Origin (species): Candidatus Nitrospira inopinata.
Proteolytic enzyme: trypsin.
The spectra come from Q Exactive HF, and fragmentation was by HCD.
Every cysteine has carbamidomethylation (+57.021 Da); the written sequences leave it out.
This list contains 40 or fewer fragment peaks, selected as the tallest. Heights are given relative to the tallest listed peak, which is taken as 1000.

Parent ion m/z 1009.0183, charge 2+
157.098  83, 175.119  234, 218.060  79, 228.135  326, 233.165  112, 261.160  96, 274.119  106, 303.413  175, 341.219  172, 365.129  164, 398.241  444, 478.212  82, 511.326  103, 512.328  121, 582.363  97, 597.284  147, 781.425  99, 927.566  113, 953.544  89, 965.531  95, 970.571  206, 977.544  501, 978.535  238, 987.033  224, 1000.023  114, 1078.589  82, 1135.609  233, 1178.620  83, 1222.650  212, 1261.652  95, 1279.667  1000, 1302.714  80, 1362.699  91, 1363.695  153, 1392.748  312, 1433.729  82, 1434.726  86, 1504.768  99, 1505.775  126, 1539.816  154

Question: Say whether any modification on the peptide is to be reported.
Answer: Modifications to report: none.

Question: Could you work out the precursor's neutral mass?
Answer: Mass (neutral) 2016.022 Da, computed as (m/z − 1.00728) × 2.

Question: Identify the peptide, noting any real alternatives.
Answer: LFGCFIGSGTPVTQYTIR 99%

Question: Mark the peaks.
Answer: y1 175.119, int. GC 218.060, a2 233.165, b2 261.160, int. FGC 365.129, b4 478.212, y6 781.425, y8 977.544, p-H2O 2+ 1000.023, y9 1078.589, y10 1135.609, y11 1222.650, y12-H2O 1261.652, y12 1279.667, y13 1392.748, y14 1539.816

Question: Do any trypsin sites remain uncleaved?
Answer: No.

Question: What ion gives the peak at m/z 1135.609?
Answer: m/z 1135.609 is y10: the last 10 residues (GTPVTQYTIR), charge 1+.

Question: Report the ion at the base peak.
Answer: The ion observed at m/z 1279.667 is y12. It represents the last 12 residues (GSGTPVTQYTIR), charge 1+.